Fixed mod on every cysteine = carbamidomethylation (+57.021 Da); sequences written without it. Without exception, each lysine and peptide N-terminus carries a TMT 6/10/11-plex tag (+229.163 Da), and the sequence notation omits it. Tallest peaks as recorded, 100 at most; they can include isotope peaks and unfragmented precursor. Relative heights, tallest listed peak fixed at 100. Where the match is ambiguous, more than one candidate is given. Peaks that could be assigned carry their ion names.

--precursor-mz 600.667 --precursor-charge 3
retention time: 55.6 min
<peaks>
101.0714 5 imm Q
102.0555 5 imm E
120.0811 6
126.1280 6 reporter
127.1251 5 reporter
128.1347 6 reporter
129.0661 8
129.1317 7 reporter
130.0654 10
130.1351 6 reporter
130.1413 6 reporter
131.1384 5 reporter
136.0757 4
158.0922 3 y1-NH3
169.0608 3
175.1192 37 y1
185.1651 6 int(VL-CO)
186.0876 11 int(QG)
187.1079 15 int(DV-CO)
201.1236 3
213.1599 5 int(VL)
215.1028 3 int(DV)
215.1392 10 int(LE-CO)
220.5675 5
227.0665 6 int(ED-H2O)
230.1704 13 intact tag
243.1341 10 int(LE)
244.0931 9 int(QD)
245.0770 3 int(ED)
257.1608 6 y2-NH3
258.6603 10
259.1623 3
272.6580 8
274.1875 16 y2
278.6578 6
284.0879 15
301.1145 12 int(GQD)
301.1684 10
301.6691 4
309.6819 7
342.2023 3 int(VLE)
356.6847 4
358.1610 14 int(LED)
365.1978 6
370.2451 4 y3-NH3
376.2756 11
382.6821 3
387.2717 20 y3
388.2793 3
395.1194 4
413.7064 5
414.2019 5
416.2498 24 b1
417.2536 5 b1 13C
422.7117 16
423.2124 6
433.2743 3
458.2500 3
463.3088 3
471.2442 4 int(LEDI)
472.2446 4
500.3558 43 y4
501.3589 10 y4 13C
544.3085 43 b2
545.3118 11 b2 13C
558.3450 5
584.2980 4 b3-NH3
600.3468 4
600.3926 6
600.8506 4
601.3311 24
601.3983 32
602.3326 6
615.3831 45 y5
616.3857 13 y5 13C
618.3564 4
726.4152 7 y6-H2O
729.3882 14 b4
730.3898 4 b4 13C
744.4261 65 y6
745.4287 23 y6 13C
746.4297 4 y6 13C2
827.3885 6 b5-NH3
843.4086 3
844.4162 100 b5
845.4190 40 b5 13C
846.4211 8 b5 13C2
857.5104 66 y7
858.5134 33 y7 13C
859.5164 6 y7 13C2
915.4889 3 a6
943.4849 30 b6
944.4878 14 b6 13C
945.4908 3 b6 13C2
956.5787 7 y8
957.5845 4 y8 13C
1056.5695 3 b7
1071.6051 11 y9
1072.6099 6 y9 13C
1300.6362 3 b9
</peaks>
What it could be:
- WQGQDVLEDILVR	0.99
Chemical formula: C78[13C]4H131N20[15N]O24; Theoretical neutral mass: 1798.9780 Da; Matched intensity: 78%; Species: Oceanidesulfovibrio marinus; Precursor neutral mass: 1798.979 Da

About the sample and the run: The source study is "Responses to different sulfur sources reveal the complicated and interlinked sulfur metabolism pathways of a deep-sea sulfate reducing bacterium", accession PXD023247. The sample comes from Oceanidesulfovibrio marinus. The sample: run type: fraction series; strain: CS1; material: cells. Cleaved with trypsin. Fragmentation: HCD; instrument: Q Exactive Plus.